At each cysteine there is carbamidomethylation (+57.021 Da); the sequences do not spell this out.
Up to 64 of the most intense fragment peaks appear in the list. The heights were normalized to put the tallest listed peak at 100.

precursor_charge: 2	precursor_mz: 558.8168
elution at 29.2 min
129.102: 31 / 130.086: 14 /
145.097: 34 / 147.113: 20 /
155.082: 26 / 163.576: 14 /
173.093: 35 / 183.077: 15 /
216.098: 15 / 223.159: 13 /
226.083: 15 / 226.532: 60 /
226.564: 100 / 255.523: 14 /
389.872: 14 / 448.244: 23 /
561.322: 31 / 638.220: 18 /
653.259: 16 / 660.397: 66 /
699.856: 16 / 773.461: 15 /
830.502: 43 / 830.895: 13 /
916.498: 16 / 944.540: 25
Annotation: y1 +K (147.113), y4 +ATE (448.244), y5 +I (561.322), y6 +V (660.397), y8 +GI (830.502), y9 +N (944.540), b2 +AT (173.093), y1-H2O (129.102), y1-NH3 (130.086), b2-H2O (155.082), a2 (145.097), internal TN (216.098)
Peptide candidates:
#1 ATNGIVIATEK [0.99]
PTMs: none; Molecular formula: C48H85N13O17; Monoisotopic mass: 1115.6186 Da

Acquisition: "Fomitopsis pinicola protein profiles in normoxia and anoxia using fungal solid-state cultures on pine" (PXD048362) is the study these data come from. Organism: Fomitopsis pinicola. Digestion: trypsin. Tandem mass spectra were obtained on Orbitrap Exploris 480.